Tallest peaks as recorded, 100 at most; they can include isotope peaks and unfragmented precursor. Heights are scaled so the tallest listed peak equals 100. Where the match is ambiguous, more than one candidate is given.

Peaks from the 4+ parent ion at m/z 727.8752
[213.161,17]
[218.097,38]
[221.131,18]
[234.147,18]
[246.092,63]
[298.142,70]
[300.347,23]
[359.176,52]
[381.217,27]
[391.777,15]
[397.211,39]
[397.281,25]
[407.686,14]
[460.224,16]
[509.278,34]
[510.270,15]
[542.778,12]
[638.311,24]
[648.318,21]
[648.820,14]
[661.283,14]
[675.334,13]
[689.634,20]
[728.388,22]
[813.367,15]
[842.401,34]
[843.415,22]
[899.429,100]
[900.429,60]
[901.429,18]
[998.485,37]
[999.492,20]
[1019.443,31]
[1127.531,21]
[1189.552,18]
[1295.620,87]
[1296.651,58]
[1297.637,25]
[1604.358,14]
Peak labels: y9 = 899.43, y13 = 1295.62, internal PAE = 298.14, b2 = 246.09, y9 iso1 = 900.43, b3 = 359.18, internal VPAE = 397.21, a2 = 218.10, y10 = 998.49, y5 = 509.28, y8 = 842.40, b10 = 1019.44, y3 = 381.22, internal VALL = 397.28, y6 = 638.31, y11 = 1127.53, y13++ = 648.32, y10 iso1 = 999.49, y9 iso2 = 901.43, b12 = 1189.55, y2 = 234.15, internal LV = 213.16, b4 = 460.22, y13++ iso1 = 648.82
Peptide matches:
- NMITGTSQADVALLVVPAEVGGFEGAFSK [confident, 99%]
Mods: none; Formula: C129H206N32O42S; Precursor error: +1.0 ppm; Matched intensity: 75%; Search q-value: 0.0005; Protein match: Elongation factor 1-alpha (PF3D7_1357000, Q8I0P6); Protein positions: 101-129; Precursor neutral mass: 2907.472 Da; Residues the ladder does not order: N1-M2, G5-D10, V11-A12, L13-V16, P17-A18, G22-F23, G25-A26, S28-K29

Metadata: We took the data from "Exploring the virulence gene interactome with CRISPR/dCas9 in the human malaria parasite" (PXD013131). Species of origin: Plasmodium falciparum 3D7. Conditions of this sample: strain: 3D7. The digestion used trypsin. Fragment spectra were generated by HCD and measured on Q Exactive HF-X.